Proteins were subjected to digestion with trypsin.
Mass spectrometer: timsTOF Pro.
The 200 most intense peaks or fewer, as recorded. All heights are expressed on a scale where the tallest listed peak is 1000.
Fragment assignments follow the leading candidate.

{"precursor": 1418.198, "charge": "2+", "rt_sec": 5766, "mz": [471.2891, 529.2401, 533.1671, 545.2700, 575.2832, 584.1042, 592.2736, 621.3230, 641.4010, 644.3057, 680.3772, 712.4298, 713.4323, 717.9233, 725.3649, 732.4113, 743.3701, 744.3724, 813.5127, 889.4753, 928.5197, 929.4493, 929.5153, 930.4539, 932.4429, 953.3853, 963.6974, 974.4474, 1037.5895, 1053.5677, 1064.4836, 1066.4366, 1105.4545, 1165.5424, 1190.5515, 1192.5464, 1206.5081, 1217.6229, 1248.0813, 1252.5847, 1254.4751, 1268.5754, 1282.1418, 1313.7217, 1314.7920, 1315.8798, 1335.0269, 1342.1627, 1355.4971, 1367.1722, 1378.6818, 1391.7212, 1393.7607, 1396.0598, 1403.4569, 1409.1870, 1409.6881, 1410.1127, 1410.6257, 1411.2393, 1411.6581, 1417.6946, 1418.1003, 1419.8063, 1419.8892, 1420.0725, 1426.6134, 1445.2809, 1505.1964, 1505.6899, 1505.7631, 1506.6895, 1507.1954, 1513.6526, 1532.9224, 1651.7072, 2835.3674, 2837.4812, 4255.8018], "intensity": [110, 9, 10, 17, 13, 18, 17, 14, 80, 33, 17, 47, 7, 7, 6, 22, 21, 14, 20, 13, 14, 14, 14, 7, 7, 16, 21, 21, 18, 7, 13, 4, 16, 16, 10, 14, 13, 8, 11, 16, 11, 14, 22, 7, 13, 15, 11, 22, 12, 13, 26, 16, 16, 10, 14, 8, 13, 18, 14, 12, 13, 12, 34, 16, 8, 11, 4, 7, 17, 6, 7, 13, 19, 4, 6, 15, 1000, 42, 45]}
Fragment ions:
471.2891	y5
641.4010	y7
712.4298	y8
1037.5895	y11
644.3057	b6
743.3701	b7
929.4493	b8
1651.7072	b16
725.3649	b7-H2O
1409.1870	precursor-H2O++
2835.3674	precursor
713.4323	y8 isotope
744.3724	b7 isotope
930.4539	b8 isotope
1409.6881	precursor-H2O++ isotope
Suggested sequence: C(cam)IEAVAVWGM(ox)GGGAFEFPEVAGLPIGGK
Reliability: highly likely, 90%
Lower-ranked matches: none close
Formula: C129H195N31O37S2
Calculated monoisotopic mass: 2834.3772 Da
Explained intensity: 60%
Bonds covered: 8 of 27
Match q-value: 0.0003
Protein match: DBH-like monooxygenase protein 2 homolog (LOC113120504, A0A6P6RLI1)
Residues: 265-292
Neutral mass: 2834.381 Da
Order taken from the database: C1-A6, G9-E16, P18-V20, G22-L23, P24-K28